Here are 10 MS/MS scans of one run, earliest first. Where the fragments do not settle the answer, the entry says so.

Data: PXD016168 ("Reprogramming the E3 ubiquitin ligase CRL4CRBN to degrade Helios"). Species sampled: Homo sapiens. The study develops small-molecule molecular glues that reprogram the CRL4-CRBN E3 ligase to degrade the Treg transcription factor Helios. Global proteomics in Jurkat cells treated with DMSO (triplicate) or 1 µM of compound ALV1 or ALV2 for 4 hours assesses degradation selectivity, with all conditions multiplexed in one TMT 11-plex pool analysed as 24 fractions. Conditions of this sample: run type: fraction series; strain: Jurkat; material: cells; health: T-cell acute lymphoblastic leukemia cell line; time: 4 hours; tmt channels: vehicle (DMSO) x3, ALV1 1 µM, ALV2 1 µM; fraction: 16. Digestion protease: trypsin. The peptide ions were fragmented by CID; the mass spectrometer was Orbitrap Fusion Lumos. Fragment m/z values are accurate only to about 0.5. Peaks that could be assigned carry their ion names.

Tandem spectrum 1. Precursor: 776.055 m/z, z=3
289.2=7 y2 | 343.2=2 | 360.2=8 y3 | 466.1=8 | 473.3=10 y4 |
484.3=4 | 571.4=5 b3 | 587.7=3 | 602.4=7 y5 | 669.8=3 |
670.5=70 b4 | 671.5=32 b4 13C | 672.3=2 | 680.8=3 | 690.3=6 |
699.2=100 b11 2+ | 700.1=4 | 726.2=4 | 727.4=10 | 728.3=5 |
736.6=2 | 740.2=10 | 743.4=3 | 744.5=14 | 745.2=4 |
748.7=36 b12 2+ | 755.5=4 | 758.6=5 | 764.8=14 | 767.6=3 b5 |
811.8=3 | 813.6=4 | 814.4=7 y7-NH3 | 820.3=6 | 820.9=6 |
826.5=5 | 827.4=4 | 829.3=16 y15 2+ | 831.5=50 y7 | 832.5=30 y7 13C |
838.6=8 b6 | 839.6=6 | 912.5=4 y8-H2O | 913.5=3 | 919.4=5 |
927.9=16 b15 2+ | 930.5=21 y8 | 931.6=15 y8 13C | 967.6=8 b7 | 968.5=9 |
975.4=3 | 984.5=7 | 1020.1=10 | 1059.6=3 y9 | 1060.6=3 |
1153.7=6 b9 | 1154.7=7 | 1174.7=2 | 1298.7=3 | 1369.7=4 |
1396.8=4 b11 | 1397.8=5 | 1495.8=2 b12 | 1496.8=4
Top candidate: (+229.16)-INNVPAEGENEVNN(+0.98)ELANR
P(correct): 0.80
Other candidates: (+229.16)-INNVPAEGENEVN(+0.98)NELANR (prob. 0.20)

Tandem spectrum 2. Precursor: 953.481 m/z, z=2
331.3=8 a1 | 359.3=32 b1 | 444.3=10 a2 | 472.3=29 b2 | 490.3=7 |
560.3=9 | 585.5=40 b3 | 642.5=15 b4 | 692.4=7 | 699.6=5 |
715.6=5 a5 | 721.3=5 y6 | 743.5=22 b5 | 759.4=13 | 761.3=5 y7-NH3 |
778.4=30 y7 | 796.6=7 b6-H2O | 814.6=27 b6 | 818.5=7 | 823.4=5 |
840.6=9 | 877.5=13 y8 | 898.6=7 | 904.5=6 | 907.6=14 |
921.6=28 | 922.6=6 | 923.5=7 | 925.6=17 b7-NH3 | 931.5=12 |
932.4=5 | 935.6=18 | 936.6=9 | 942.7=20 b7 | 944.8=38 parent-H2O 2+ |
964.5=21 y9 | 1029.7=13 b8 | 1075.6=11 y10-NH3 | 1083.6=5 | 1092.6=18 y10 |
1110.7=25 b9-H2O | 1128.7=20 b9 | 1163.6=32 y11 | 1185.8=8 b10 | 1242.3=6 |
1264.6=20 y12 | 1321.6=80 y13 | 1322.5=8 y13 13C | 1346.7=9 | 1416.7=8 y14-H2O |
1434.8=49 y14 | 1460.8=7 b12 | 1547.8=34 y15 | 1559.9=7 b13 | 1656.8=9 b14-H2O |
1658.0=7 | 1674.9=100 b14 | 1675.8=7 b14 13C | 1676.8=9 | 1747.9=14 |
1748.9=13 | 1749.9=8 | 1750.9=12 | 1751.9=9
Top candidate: (+229.16)-EILGTAQSVGC(+57.02)N(+0.98)VDGR
P(correct): 0.95
Other candidates: none found

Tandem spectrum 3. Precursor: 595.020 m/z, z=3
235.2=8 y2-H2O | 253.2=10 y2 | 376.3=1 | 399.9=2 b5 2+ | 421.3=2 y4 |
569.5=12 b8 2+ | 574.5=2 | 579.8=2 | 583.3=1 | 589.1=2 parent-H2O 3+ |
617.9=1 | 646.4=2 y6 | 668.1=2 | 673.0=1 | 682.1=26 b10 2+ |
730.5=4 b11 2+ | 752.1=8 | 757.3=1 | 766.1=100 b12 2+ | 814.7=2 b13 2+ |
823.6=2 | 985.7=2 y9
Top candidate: (+229.16)-SIVIRPLEPQPAPH
P(correct): 0.99
Other candidates: none found

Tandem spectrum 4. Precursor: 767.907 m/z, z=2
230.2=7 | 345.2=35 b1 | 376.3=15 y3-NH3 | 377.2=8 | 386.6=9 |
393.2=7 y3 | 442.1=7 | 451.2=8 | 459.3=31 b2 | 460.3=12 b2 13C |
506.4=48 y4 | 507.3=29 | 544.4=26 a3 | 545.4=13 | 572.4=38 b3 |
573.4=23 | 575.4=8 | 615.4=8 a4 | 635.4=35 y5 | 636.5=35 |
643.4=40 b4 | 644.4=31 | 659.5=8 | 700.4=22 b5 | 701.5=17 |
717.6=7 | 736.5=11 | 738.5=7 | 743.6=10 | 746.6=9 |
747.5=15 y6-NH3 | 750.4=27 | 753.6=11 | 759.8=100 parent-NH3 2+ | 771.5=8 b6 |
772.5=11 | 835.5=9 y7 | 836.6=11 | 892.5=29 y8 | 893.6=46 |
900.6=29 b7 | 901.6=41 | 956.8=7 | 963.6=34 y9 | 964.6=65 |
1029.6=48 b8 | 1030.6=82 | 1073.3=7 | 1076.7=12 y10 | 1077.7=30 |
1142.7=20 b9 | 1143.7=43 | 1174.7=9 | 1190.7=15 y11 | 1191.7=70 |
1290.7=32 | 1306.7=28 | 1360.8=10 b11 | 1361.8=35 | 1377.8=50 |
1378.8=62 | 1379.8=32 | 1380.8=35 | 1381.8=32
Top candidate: (+229.16)-N(+0.98)NLAGAEELFAR
P(correct): 0.85
Other candidates: (+229.16)-NN(+0.98)LAGAEELFAR (prob. 0.10)

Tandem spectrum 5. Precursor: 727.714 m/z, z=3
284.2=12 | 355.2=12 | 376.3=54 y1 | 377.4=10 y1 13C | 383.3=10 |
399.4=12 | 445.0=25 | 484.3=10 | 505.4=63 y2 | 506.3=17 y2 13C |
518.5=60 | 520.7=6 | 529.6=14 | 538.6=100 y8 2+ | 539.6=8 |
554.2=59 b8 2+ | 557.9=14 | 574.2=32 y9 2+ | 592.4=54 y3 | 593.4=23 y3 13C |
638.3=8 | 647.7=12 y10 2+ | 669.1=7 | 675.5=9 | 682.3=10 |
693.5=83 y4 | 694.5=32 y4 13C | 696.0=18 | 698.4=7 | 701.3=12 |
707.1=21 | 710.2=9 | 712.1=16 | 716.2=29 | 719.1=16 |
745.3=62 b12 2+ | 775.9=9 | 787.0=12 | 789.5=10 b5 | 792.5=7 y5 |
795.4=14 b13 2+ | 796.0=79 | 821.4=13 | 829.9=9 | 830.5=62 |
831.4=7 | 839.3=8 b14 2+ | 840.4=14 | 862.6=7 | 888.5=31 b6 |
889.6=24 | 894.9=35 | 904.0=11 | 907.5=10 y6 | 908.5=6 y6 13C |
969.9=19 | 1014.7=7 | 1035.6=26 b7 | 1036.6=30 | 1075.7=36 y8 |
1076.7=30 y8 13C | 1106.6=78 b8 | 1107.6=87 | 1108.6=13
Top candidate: (+229.16)-LGNN(+0.98)C(+57.02)VFAPADVTSEK(+229.16)
P(correct): 0.50
Other candidates: (+229.16)-LGN(+0.98)NC(+57.02)VFAPADVTSEK(+229.16) (prob. 0.45)

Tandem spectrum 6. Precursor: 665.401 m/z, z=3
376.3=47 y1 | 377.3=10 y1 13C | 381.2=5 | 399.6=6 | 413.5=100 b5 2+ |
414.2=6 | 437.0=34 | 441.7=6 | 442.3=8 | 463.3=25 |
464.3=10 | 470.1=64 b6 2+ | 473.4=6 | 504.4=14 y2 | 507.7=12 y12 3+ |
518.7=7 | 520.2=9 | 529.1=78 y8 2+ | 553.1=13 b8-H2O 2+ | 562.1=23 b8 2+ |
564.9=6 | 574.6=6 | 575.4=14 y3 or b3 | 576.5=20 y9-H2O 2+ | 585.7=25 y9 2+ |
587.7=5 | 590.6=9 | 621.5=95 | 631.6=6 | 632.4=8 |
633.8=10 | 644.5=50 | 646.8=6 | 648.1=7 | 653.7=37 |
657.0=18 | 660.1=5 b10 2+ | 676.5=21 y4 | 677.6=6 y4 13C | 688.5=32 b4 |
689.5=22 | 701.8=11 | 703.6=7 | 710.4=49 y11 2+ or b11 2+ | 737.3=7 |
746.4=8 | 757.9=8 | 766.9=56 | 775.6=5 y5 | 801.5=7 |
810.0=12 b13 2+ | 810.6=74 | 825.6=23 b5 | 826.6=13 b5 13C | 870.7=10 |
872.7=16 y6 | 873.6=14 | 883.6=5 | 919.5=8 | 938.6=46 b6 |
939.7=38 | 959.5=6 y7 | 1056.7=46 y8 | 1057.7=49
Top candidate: (+229.16)-MITIHLPSPVTAQK(+229.16)
P(correct): 0.99
Other candidates: none found

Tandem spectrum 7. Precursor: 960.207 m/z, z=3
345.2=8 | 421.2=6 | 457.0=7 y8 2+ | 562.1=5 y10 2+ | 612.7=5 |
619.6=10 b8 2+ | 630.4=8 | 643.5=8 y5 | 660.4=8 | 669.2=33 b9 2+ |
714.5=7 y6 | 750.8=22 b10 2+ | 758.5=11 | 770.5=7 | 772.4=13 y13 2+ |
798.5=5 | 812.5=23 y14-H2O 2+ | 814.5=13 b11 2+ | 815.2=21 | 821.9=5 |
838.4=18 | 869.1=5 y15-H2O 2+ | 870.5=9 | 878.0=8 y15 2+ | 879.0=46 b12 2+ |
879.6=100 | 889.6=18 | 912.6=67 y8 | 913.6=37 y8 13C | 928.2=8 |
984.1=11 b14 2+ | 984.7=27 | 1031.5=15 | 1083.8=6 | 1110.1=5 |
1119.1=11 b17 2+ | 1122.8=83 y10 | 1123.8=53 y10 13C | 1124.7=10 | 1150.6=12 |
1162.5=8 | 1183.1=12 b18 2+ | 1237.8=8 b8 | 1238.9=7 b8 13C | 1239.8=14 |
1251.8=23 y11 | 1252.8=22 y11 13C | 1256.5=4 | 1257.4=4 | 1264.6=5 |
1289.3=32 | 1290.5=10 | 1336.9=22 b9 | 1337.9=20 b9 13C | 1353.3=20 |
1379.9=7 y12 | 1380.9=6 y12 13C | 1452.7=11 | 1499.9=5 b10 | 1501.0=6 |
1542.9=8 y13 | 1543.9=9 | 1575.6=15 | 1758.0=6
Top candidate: K(+229.16)LAQQYYLVYQEPIPTAQLVQR
P(correct): 0.95
Other candidates: none found

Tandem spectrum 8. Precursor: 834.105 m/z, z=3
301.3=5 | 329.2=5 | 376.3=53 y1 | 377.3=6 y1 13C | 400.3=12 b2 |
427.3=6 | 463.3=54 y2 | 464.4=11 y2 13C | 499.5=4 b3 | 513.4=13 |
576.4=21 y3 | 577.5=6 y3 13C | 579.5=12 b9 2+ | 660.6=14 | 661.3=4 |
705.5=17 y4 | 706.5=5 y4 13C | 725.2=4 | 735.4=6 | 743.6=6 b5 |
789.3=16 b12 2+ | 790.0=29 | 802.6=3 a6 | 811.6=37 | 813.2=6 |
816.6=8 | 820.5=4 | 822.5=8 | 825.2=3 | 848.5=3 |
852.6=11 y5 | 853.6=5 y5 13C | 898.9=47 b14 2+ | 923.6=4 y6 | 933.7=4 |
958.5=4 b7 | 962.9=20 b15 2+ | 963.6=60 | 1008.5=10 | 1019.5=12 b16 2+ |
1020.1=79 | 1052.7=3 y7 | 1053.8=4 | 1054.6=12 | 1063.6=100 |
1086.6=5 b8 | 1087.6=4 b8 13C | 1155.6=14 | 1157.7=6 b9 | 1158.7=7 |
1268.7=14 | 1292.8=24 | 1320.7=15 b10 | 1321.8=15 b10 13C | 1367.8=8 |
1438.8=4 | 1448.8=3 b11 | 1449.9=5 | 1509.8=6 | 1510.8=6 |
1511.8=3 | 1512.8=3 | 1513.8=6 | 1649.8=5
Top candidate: (+229.16)-GIVDQ(+0.98)SQQAYQEAFEISK(+229.16)
P(correct): 0.80
Other candidates: (+229.16)-GIVDQSQ(+0.98)QAYQEAFEISK(+229.16) (prob. 0.15)

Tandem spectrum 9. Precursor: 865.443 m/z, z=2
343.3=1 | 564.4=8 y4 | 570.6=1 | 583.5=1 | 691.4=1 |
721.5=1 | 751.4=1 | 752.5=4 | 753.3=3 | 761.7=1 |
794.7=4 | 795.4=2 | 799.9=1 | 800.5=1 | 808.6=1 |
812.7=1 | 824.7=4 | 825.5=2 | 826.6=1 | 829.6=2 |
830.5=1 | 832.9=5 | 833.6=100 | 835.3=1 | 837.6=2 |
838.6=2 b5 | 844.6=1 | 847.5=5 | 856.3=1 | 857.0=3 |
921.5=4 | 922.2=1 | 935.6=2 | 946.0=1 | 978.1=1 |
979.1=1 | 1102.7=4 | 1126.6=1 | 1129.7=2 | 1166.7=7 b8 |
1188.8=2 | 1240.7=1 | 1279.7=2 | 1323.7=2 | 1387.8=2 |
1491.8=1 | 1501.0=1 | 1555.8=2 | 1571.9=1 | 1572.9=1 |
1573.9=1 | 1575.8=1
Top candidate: (+229.16)-IM(+15.99)NSFVNDIFER
P(correct): 0.90
Other candidates: none found

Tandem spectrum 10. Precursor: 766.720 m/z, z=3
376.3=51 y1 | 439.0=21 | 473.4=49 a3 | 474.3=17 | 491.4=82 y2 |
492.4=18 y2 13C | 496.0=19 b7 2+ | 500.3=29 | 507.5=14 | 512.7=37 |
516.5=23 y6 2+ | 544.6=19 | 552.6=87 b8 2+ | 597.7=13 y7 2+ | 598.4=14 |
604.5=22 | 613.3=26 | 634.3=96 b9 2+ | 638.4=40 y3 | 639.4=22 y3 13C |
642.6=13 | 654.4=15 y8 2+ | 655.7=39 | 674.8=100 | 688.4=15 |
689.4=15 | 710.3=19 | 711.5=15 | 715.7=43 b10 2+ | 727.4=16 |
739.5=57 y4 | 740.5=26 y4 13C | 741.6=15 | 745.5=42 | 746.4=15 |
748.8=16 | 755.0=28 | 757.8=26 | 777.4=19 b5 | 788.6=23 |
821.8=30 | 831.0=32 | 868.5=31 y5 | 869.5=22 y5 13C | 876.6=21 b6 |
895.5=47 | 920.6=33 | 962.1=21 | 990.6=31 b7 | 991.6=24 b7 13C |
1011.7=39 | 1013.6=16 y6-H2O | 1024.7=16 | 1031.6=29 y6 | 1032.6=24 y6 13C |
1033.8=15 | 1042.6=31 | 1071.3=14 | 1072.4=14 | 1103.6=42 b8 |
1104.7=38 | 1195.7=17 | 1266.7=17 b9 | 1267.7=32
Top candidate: (+229.16)-AAEEFVNIYYETM(+15.99)DK(+229.16) as its M+1 isotope
P(correct): 0.95
Other candidates: none found